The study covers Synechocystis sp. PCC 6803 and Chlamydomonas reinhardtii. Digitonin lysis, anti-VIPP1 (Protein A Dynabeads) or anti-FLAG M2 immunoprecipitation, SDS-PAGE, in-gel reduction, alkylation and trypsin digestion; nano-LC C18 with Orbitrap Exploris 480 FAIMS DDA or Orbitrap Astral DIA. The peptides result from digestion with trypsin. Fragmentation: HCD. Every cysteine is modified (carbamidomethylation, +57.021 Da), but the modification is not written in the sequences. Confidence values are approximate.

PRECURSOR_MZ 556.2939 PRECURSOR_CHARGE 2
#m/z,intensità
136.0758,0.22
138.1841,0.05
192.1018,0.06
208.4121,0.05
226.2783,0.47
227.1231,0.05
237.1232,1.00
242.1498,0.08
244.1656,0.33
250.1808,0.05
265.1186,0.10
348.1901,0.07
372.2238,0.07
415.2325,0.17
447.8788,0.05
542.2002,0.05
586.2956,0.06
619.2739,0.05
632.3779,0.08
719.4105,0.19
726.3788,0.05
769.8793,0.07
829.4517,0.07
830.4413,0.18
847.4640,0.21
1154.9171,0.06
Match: TYQSFLQPK
ID confidence: 99%
Lower-ranked matches: -
Mods: none | Matched intensity: 71% | Bond coverage: 5 of 8 | Protein match: DNA-directed RNA polymerase subunit alpha (rpoA, Q8HUH2) | Position in protein: 461-469 | Taxon: Chlamydomonas reinhardtii | Precursor neutral mass: 1110.573 Da | Residues the ladder does not order: T1-Y2, F5-L6, P8-K9
Explained peaks:
- y2+, 244.1656
- y3+, 372.2238
- y5+, 632.3779
- y6+, 719.4105
- y7+, 847.4640
- b2+, 265.1186
- y7-H2O+, 829.4517
- y7-NH3+, 830.4413
- y7-H2O++, 415.2325
- a2+, 237.1232
- LQ internal, 242.1498
- SFL internal, 348.1901
- immonium Y, 136.0758